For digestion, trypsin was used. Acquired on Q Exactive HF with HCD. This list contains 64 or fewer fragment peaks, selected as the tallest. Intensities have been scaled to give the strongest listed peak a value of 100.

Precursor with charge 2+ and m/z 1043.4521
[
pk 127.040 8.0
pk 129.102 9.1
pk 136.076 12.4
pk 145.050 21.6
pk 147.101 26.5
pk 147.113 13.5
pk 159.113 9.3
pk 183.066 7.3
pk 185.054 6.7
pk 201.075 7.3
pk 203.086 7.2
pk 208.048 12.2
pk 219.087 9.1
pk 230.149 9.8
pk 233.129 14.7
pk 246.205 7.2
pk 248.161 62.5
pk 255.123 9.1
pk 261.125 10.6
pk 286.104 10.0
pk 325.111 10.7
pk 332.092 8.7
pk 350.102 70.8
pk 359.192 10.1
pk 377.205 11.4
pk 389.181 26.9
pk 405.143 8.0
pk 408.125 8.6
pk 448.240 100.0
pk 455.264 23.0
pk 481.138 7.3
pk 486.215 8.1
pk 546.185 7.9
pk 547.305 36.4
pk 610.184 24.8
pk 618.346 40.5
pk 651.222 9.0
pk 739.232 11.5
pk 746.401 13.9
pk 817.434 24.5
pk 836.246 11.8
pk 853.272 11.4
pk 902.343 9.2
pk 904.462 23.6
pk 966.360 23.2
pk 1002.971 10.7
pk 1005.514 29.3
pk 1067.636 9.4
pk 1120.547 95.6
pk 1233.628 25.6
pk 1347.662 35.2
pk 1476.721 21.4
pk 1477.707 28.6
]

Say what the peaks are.
147.113: y1 +K
248.161: y2 +T
377.205: y3 +E
448.240: y4 +A
547.305: y5 +V
618.346: y6 +A
746.401: y7 +Q
817.434: y8 +A
904.462: y9 +S
1005.514: y10 +T
1120.547: y11 +D
1233.628: y12 +I
1347.662: y13 +N
1476.721: y14 +E
350.102: b3 +SDM[Oxidation]
481.138: b4 +M
610.184: b5 +E
739.232: b6 +E
853.272: b7 +N
966.360: b8 +I
129.102: y1-H2O
230.149: y2-H2O
359.192: y3-H2O
185.054: b2-H2O
286.104: b3-CH4SO
332.092: b3-H2O
546.185: b5-CH4SO
836.246: b7-NH3
408.125: internal-M[Oxidation]ME

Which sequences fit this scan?
SDM[Oxidation]MEENIDTSAQAVAETK, confident, 99%

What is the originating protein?
High mobility group nucleosome-binding domain-containing protein 5 (HMGN5, P82970), residues 49 to 67.

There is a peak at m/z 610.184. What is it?
m/z: 610.184 | Ion: b5 | Description: the first 5 residues (SDMME), charge 1+

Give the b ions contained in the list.
b3, b4, b5, b6, b7 and b8.

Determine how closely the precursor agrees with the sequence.
Theoretical m/z = 1043.4512, thus error = +0.9 ppm.